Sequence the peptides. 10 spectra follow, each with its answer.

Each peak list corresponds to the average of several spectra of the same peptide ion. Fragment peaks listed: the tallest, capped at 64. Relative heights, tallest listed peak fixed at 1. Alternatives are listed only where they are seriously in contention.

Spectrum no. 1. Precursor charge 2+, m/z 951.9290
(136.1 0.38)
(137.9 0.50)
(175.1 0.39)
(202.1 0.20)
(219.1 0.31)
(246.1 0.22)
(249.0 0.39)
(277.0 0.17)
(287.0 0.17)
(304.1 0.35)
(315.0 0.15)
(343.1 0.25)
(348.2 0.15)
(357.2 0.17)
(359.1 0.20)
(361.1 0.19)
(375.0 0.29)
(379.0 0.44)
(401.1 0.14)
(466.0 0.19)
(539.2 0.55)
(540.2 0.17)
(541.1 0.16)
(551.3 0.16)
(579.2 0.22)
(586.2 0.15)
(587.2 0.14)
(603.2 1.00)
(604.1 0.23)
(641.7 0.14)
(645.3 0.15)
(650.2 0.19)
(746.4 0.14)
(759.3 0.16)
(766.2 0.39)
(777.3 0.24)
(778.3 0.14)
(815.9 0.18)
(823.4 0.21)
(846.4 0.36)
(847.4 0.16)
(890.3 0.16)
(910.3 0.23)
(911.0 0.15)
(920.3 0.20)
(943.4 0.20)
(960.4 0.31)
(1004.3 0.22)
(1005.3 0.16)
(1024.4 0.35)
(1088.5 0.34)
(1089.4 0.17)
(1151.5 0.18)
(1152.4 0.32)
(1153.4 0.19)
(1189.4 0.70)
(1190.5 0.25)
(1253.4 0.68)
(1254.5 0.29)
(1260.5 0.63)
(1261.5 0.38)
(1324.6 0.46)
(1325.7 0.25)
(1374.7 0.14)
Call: AM(ox)C(cam)SLATQNSGYPM(ox)LAR
Match confidence: 99%
Competing matches: none
Modifications: oxidation on M2, carbamidomethylation on C3 and oxidation on M14
Formula: C77H127N23O27S3
Stretches of unproven order: A1-M2, P13-M14
Interpreted peaks:
136.1,imm(Y)
175.1,y1
219.1,b2
246.1,y2
359.1,y3
361.1,b3-H2O
379.0,b3
466.0,b4
579.2,b5
586.2,y5-NH3
603.2,y5
604.1,y5 isotope
650.2,b6
766.2,y6
823.4,y7
910.3,y8
1024.4,y9
1152.4,y10
1153.4,y10 isotope
1253.4,y11
1254.5,y11 isotope
1324.6,y12
1325.7,y12 isotope

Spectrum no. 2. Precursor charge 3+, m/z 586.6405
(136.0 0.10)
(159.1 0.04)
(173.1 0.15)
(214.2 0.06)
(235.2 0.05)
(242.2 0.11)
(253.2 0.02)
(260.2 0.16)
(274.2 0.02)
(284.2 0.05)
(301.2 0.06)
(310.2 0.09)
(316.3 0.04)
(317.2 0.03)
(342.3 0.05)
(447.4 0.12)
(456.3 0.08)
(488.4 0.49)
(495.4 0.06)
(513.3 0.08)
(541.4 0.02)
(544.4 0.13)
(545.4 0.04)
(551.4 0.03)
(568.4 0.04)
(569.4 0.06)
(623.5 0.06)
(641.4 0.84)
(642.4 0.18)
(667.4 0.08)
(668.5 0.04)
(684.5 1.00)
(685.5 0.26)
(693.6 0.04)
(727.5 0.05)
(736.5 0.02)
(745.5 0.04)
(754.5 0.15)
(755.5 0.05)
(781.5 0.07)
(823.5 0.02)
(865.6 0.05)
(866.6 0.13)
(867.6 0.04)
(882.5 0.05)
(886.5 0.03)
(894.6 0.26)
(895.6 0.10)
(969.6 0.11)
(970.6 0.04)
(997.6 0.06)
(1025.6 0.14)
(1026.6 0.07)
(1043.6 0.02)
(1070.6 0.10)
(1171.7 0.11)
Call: DGSITLTTSQLPPHYK
Match confidence: 99%
Competing matches: none
Modifications: none
Formula: C78H124N20O26
Stretches of unproven order: D1-G2, T5-L6, Y15-K16
Interpreted peaks:
136.0,imm(Y)
173.1,b2
242.2,b3-H2O
260.2,b3
310.2,y2
447.4,y3
456.3,b5-H2O
544.4,y4
545.4,y4 isotope
569.4,b6-H2O
623.5,y5-H2O
641.4,y5
642.4,y5 isotope
684.5,y12-H2O 2+
693.6,y12 2+
736.5,y6-H2O
754.5,y6
755.5,y6 isotope
865.6,y7-NH3
882.5,y7
969.6,y8
970.6,y8 isotope
1070.6,y9
1171.7,y10

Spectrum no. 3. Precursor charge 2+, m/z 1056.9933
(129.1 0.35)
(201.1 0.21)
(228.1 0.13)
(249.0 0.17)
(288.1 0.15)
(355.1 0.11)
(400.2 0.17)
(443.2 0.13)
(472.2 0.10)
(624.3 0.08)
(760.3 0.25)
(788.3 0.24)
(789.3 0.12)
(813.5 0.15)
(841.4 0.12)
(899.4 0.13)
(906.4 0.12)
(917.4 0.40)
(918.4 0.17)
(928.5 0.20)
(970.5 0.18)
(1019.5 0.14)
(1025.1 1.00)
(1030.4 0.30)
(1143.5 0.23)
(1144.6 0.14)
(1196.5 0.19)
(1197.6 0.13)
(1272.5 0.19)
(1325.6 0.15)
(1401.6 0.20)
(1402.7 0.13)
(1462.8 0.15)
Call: ATGEEYHELLEEFM(ox)TAVK
Match confidence: 90%
Competing matches: none
Modifications: oxidation on M14
Formula: C93H141N21O33S
Stretches of unproven order: A1-E5, F13-K18
Interpreted peaks:
129.1,y1-H2O
228.1,y2-H2O
400.2,y4-H2O
760.3,a7
788.3,b7
789.3,b7 isotope
813.5,y13 2+
841.4,y7
899.4,b8-H2O
917.4,b8
918.4,b8 isotope
970.5,y8
1030.4,b9
1143.5,b10
1144.6,b10 isotope
1196.5,y10
1197.6,y10 isotope
1272.5,b11
1325.6,y11
1401.6,b12
1402.7,b12 isotope
1462.8,y12

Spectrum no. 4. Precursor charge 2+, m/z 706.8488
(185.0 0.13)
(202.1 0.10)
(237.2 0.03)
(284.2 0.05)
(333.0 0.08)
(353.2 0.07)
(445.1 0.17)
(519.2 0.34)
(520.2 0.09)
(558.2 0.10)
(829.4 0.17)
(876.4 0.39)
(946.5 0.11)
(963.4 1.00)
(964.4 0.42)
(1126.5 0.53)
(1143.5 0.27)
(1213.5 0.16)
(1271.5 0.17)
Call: AAGSYSDELISTAK
Match confidence: 90%
Competing matches: none
Modifications: none
Formula: C60H97N15O24
Stretches of unproven order: A1-G3, D7-L9, I10-K14
Interpreted peaks:
519.2,y5
520.2,y5 isotope
876.4,y8
946.5,y9-NH3
963.4,y9
964.4,y9 isotope
1126.5,y10
1213.5,y11

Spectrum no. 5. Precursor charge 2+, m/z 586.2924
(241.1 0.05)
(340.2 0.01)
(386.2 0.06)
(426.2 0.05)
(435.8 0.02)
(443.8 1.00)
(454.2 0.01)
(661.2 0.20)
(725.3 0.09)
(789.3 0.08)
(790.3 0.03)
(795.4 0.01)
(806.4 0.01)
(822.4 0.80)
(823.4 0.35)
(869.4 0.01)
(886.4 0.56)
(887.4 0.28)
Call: DAVPQM(ox)PLER
Match confidence: 90%
Competing matches: none
Modifications: oxidation on M6
Formula: C49H82N14O17S
Stretches of unproven order: D1-V3, M6-R10
Interpreted peaks:
386.2,y6-H2O 2+
443.8,y7 2+
661.2,y5
789.3,y6
790.3,y6 isotope
869.4,y7-NH3
886.4,y7
887.4,y7 isotope

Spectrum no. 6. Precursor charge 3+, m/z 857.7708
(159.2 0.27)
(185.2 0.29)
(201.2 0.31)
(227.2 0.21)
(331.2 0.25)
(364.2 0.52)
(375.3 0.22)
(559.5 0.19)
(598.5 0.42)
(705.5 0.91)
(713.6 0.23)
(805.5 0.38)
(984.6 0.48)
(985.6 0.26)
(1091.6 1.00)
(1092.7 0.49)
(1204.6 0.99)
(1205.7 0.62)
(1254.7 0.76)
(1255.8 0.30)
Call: ALHYIADISYGIYSSIVTDNLDK
Match confidence: 90%
Competing matches: none
Modifications: none
Formula: C117H179N27O38
Stretches of unproven order: A1-L2, H3-I5, A6-G11, S14-V17, T18-N20, L21-K23
Interpreted peaks:
185.2,b2
375.3,y3
598.5,b5
705.5,y6
984.6,b9 or b18 2+
1091.6,y10
1092.7,y10 isotope
1204.6,b11
1205.7,b11 isotope
1254.7,y11
1255.8,y11 isotope

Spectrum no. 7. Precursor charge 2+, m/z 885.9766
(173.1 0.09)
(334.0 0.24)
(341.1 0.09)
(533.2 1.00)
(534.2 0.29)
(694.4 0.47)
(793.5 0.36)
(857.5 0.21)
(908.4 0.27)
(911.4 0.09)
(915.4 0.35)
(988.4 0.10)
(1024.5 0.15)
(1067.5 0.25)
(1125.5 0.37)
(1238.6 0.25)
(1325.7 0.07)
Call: ADFISLHMPLIPTTSK
Match confidence: 90%
Competing matches: none
Modifications: none
Formula: C81H131N19O23S
Stretches of unproven order: A1-F3, I4-S5, L6-M8, P9-L10, P12-K16
Interpreted peaks:
334.0,b3
533.2,y5
534.2,b5
915.4,b8
1125.5,b10
1238.6,b11

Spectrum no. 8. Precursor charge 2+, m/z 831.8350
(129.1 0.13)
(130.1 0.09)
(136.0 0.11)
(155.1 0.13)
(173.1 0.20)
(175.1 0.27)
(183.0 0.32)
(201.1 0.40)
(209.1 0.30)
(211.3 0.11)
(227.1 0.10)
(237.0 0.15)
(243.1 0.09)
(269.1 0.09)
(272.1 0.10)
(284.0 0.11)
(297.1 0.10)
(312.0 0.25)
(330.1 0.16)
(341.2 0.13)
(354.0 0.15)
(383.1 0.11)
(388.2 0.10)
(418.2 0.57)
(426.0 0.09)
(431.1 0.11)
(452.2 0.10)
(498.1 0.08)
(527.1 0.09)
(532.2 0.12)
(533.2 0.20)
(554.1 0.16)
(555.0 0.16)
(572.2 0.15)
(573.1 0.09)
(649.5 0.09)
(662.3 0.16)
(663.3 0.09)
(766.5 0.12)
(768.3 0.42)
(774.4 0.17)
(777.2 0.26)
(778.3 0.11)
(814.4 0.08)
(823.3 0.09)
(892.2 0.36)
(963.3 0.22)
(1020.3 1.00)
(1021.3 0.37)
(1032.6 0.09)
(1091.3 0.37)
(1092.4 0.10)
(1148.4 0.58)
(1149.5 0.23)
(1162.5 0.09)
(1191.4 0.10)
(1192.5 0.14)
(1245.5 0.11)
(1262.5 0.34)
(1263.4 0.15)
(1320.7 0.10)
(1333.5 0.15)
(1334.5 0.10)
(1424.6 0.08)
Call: EAEANGAGADDEDGWR
Match confidence: 99%
Competing matches: none
Modifications: none
Formula: C66H95N21O30
Stretches of unproven order: E1-A2, G14-W15
Interpreted peaks:
173.1,a2
175.1,y1
183.0,b2-H2O
201.1,b2
312.0,b3-H2O
330.1,b3
383.1,b4-H2O
418.2,y3
498.1,b5-NH3
533.2,y4
572.2,b6
662.3,y5
663.3,y5 isotope
777.2,y6
778.3,y6 isotope
892.2,y7
963.3,y8
1020.3,y9
1021.3,y9 isotope
1091.3,y10
1092.4,y10 isotope
1148.4,y11
1149.5,y11 isotope
1245.5,b13
1262.5,y12
1263.4,y12 isotope
1333.5,y13
1334.5,y13 isotope

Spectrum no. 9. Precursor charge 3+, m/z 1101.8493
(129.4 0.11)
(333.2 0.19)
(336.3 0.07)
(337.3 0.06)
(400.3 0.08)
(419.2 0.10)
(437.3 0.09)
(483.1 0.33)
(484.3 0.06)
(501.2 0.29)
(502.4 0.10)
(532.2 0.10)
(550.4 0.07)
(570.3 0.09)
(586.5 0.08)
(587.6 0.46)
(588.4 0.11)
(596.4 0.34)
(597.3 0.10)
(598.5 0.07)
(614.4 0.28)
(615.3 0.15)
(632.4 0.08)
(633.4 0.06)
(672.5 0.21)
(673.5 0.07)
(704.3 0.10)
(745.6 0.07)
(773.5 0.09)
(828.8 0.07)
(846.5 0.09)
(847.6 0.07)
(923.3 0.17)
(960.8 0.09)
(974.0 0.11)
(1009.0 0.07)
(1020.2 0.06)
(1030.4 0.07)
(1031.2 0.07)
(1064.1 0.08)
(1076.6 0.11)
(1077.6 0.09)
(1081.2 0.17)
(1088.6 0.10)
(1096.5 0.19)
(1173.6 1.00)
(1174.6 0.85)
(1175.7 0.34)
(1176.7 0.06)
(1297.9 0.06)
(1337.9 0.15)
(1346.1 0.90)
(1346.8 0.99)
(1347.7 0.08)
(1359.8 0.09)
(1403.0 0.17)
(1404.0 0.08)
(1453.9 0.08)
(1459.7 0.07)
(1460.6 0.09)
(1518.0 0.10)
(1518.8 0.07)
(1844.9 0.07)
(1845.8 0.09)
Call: DM(ox)HTIPYQQDITPSSNTGKPPFQGAQDASR
Match confidence: 90%
Competing matches: none
Modifications: oxidation on M2
Formula: C140H215N41O50S
Stretches of unproven order: D1-H3, P6-T12, P13-K19, P21-Q23, G24-D27, A28-R30
Interpreted peaks:
333.2,y3
400.3,b3
483.1,b4-H2O
484.3,b4-H2O isotope
501.2,b4
502.4,b4 isotope
587.6,y11 2+
596.4,b5-H2O
597.3,b5-H2O isotope
614.4,b5
704.3,y7
923.3,y18 2+ or b16 2+
1076.6,y10
1077.6,y10 isotope
1173.6,y11
1174.6,y11 isotope
1346.1,y25 2+
1459.7,b12

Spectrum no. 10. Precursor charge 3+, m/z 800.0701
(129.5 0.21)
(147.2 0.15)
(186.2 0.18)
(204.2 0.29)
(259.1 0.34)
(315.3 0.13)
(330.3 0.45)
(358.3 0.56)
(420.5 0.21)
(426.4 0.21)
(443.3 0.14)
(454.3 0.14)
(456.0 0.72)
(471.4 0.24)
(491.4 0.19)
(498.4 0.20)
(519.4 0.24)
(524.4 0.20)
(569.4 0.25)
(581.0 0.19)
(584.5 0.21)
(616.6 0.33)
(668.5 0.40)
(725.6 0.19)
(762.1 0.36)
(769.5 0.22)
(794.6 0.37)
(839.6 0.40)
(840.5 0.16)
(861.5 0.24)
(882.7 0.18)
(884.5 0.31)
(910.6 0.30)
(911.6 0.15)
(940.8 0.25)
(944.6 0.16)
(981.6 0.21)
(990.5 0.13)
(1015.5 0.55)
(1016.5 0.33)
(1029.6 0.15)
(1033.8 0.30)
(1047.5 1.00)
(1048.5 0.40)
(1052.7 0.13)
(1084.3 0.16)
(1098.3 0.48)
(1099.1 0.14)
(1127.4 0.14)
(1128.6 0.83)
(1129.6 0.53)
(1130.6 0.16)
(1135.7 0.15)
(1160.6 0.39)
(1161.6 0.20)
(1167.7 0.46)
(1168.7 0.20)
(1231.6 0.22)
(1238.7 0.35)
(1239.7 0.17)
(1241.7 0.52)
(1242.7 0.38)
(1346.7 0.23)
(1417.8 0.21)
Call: DRLIAVGNAAADAIGEARDGEEGK
Match confidence: 99%
Competing matches: none
Modifications: none
Formula: C98H164N32O38
Stretches of unproven order: R2-I4, A17-D19, G20-E21
Interpreted peaks:
147.2,y1
186.2,y2-H2O
204.2,y2
315.3,y3-H2O
420.5,b8 2+
456.0,b9 2+
491.4,b10 2+
498.4,b4
519.4,y5
524.4,y10 2+
569.4,b5
581.0,y11 2+
584.5,b12 2+
616.6,y12 2+
668.5,b6
725.6,b7
762.1,y23 3+
769.5,b16 2+
839.6,b8
840.5,b8 isotope
861.5,y8
910.6,b9
911.6,b9 isotope
940.8,b19 2+
981.6,b10
990.5,y9
1029.6,y10-H2O
1033.8,b21 2+
1047.5,y10
1048.5,y10 isotope
1052.7,b11
1098.3,b22 2+
1160.6,y11
1161.6,y11 isotope
1167.7,b12
1168.7,b12 isotope
1231.6,y12
1238.7,b13
1239.7,b13 isotope
1346.7,y13
1417.8,y14

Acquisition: Source species: Zea mays. Fragment ions were generated by HCD. Fragment masses are of low resolution, good to about 0.5 m/z.